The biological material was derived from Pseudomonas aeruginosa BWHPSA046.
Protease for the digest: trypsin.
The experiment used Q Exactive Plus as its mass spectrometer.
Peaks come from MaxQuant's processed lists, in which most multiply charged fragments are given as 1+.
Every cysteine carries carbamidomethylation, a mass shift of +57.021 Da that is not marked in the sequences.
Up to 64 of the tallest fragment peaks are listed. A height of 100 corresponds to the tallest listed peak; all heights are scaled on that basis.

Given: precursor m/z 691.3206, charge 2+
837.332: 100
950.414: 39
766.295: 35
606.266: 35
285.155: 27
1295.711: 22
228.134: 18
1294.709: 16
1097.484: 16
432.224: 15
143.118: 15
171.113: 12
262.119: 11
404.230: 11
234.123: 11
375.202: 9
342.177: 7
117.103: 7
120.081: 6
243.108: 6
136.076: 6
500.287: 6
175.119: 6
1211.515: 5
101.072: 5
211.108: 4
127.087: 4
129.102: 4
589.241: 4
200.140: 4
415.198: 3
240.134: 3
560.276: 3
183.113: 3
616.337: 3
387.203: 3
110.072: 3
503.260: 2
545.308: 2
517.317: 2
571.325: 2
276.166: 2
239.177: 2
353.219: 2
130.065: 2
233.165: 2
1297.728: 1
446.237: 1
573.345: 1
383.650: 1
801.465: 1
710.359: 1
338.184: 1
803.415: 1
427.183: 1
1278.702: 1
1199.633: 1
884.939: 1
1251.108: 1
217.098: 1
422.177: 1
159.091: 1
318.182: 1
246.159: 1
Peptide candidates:
1. GINFIACPSCSR (0.99)
Elemental formula: C57H92N18O18S2 | Calculated mass: 1380.6278 Da | Mass error: -0.9 ppm | Explained intensity: 74% | Cleavages seen: 8 of 11 | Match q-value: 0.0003 | Protein: 4-hydroxy-3-methylbut-2-en-1-yl diphosphate synthase (flavodoxin) (ispG, Q9HXJ4) | Taxon: Pseudomonas aeruginosa
Annotation:
837.332: 100 [y7]
950.414: 39 [y8]
766.295: 35 [y6]
606.266: 35 [y5]
285.155: 27 [b3]
1295.711: 22 [none]
228.134: 18 [internal IN]
1294.709: 16 [none]
1097.484: 16 [y9]
432.224: 15 [b4]
143.118: 15 [a2]
171.113: 12 [b2]
262.119: 11 [internal NF]
404.230: 11 [a4]
234.123: 11 [internal NF-28]
375.202: 9 [internal INF]
342.177: 7 [none]
117.103: 7 [none]
120.081: 6 [immonium F]
243.108: 6 [none]
136.076: 6 [none]
500.287: 6 [none]
175.119: 6 [y1]
1211.515: 5 [y10]
101.072: 5 [none]
211.108: 4 [none]
127.087: 4 [none]
129.102: 4 [none]
589.241: 4 [y5-17]
200.140: 4 [internal IN-28]
415.198: 3 [b4-17]
240.134: 3 [none]
560.276: 3 [none]
183.113: 3 [none]
616.337: 3 [b6]
387.203: 3 [none]
110.072: 3 [none]
503.260: 2 [none]
545.308: 2 [b5]
517.317: 2 [none]
571.325: 2 [none]
276.166: 2 [none]
239.177: 2 [none]
353.219: 2 [none]
130.065: 2 [none]
233.165: 2 [none]
1297.728: 1 [none]
446.237: 1 [internal NFIA]
573.345: 1 [none]
383.650: 1 [y6^2+]
801.465: 1 [none]
710.359: 1 [none]
338.184: 1 [none]
803.415: 1 [none]
427.183: 1 [none]
1278.702: 1 [none]
1199.633: 1 [none]
884.939: 1 [none]
1251.108: 1 [none]
217.098: 1 [none]
422.177: 1 [y3]
159.091: 1 [none]
318.182: 1 [none]
246.159: 1 [none]